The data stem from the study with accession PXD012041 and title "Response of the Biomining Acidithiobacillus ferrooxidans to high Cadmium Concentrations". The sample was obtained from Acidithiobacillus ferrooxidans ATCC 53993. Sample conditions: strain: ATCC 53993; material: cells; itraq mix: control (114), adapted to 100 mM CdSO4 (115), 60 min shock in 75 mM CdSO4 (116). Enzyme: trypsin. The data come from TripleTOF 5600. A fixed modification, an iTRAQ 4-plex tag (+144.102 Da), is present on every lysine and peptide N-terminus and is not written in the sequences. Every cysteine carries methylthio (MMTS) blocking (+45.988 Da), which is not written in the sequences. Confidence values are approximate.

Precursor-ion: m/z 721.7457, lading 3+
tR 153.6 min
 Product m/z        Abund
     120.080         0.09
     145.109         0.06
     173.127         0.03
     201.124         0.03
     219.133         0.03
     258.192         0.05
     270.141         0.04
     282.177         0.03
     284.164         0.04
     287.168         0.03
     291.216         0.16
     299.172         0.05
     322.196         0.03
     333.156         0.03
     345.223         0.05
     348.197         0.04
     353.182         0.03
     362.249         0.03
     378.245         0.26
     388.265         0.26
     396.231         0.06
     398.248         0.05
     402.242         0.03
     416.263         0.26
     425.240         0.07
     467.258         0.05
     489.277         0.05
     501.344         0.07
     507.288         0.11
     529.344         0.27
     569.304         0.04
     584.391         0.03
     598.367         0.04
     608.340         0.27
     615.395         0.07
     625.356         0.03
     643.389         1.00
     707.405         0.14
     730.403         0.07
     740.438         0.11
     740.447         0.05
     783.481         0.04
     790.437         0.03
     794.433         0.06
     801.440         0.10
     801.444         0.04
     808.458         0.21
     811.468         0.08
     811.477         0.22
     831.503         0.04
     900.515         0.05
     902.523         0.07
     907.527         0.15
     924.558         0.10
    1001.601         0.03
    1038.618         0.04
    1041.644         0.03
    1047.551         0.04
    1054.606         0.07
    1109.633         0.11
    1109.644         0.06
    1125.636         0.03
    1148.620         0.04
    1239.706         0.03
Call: ISALNPALNAFVTVTESK (prob. 99%)
Modifications: only the fixed ones | Elemental formula: C92[13C]6H163N23[15N]2O29 | Calculated monoisotopic mass: 2162.2191 Da | Source protein: Glutamyl-tRNA(Gln) amidotransferase subunit A (gatA, A0A2W1K098) | Protein positions: 33-50 | Species: Acidithiobacillus ferrooxidans | Precursor neutral mass: 2162.215 Da | Order not fixed by the main ion series: none
Marked peaks:
291.22 → y1
378.25 → y2
507.29 → y3
608.34 → y4
707.41 → y5
808.46 → y6
907.53 → y7
1054.61 → y8
1125.64 → y9
258.19 → b1
345.22 → b2
416.26 → b3
529.34 → b4
643.39 → b5
740.44 → b6
811.48 → b7
924.56 → b8
1038.62 → b9
1109.64 → b10
489.28 → y3-H2O
790.44 → y6-H2O
398.25 → b3-H2O
1239.71 → b11-NH3
388.27 → a3
615.40 → a5
783.48 → a7
173.13 → VT-CO internal
201.12 → VT internal
299.17 → ALN internal
333.16 → NAF internal
467.26 → PALNA internal
120.08 → immonium F
145.11 → cleaved tag